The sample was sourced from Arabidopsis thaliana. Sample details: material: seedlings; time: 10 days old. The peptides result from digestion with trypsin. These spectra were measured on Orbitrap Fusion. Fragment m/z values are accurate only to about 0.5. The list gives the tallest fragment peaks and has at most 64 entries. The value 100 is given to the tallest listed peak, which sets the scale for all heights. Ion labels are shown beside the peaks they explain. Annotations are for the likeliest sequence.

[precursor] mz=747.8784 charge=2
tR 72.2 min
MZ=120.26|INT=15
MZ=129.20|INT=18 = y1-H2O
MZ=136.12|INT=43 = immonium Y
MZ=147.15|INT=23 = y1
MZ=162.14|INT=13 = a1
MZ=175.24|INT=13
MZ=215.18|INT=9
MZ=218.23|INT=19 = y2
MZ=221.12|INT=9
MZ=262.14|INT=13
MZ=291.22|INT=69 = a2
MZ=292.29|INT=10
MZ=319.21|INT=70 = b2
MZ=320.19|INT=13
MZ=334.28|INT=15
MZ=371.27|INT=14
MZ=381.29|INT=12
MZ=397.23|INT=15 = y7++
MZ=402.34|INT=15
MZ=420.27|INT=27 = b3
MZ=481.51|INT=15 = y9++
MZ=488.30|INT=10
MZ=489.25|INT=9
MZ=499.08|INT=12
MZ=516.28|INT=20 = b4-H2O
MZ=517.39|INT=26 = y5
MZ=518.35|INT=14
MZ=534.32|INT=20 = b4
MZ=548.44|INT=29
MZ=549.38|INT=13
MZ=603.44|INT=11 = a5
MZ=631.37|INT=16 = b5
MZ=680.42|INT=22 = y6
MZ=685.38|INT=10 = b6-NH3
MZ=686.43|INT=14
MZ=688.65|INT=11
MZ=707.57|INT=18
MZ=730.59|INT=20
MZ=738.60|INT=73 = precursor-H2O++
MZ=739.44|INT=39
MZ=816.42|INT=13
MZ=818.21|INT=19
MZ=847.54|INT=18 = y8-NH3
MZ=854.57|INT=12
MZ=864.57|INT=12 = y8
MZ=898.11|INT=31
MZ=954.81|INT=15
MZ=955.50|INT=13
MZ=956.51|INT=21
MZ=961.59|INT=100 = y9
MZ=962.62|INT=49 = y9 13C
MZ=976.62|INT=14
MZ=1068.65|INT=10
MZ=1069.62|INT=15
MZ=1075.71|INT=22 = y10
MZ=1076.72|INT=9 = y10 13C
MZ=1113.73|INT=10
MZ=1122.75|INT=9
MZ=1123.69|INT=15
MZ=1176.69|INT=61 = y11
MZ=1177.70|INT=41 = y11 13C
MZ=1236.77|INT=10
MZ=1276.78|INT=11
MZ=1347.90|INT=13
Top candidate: (+26)-YETNPALYGELAK
Assignment confidence: 80%
Neutral mass: 1493.742 Da